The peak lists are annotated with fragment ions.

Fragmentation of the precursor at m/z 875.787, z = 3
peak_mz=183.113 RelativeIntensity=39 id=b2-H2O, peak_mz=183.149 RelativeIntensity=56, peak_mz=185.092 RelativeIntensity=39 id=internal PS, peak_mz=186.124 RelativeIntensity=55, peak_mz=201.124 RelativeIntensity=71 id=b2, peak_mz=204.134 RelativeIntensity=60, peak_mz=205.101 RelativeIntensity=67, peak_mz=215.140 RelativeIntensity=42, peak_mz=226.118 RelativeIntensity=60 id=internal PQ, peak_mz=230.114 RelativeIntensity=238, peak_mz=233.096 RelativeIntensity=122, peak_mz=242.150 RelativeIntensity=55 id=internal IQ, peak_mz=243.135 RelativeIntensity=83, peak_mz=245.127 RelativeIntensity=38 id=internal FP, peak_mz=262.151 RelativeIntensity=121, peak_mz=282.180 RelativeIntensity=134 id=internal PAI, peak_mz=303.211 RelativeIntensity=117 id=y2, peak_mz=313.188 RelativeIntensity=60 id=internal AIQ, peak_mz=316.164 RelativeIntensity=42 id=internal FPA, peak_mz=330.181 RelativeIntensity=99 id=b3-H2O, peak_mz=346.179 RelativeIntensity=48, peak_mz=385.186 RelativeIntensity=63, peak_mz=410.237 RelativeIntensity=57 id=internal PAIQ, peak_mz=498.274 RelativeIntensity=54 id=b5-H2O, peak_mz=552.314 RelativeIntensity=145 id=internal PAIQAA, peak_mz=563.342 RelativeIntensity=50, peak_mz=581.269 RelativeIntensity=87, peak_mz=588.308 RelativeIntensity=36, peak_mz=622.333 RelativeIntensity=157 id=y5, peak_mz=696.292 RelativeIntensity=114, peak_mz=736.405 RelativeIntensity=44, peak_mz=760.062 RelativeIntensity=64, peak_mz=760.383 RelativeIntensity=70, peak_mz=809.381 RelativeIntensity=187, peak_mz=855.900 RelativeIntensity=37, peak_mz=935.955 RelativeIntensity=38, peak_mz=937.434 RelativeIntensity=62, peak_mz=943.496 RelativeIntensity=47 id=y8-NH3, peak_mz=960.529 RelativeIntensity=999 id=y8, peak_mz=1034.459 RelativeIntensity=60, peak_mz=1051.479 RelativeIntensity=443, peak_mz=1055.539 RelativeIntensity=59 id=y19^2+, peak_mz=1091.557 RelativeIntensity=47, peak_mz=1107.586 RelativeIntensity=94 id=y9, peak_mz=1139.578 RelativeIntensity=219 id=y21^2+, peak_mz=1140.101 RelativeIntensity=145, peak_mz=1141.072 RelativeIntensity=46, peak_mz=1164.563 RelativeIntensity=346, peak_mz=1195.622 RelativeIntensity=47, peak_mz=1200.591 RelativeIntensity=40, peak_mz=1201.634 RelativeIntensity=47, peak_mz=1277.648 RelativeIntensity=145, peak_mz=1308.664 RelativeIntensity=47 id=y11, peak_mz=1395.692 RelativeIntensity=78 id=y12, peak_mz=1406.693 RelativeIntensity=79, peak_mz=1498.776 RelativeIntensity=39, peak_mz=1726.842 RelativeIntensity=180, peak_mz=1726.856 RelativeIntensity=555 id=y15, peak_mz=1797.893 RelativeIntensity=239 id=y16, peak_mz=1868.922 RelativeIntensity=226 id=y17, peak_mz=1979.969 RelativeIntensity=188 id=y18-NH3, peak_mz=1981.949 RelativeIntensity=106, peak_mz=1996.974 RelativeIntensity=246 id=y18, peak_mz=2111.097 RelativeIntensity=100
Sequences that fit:
1) ISFPAIQAAPSFSNSFPQIFGDRK, 99%
PTMs: none
Chemical formula: C122H181N31O34
Explained intensity: 54%
Backbone bonds with an ion: 13 of 23
Neutral mass: 2624.339 Da
Order not shown by the fragments: I1-S2, P4-A5, P10-F12, N14-S15, P17-I19, F20-D22, R23-K24

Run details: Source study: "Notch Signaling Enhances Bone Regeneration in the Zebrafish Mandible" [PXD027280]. Sample source (organism): Danio rerio. Recorded for this sample: material: regenerating mandible tissue. Digested with trypsin. Run on Q Exactive HF. Multiply charged fragments may be listed at their singly charged m/z, since the data were charge-deconvoluted.